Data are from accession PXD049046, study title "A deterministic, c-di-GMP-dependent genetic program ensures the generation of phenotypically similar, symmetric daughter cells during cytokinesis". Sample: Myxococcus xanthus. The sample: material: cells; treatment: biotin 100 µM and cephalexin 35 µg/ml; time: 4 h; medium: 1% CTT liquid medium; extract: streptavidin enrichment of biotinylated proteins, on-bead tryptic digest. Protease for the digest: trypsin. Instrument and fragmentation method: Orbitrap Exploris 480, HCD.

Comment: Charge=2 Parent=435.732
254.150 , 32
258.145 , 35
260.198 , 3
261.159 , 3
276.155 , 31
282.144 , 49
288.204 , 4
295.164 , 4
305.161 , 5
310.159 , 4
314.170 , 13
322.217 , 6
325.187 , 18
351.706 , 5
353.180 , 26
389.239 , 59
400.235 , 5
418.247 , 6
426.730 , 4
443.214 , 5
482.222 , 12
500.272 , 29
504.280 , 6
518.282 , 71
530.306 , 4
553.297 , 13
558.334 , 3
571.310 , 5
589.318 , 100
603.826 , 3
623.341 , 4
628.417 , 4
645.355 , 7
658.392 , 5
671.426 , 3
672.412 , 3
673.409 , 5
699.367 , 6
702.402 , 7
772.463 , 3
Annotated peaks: 276.155 y2 | 389.239 y3 | 518.282 y4 | 589.318 y5 | 295.164 y5++ | 702.402 y6 | 351.706 y6++ | 282.144 b3 | 353.180 b4 | 482.222 b5 | 258.145 y2-H2O | 500.272 y4-H2O | 571.310 y5-H2O | 254.150 a3 | 325.187 a4 | 426.730 precursor-H2O++ | 314.170 int. LAE | 443.214 int. AELE
Peptide matches:
1. (pyro)-QGLAELEK: 99%
Elemental formula: C38H63N9O14
Calculated mass: 869.4494 Da
Explained intensity: 83%
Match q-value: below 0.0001
Precursor neutral mass: 869.449 Da
Order not fixed by the main ion series: Q1-G2, E7-K8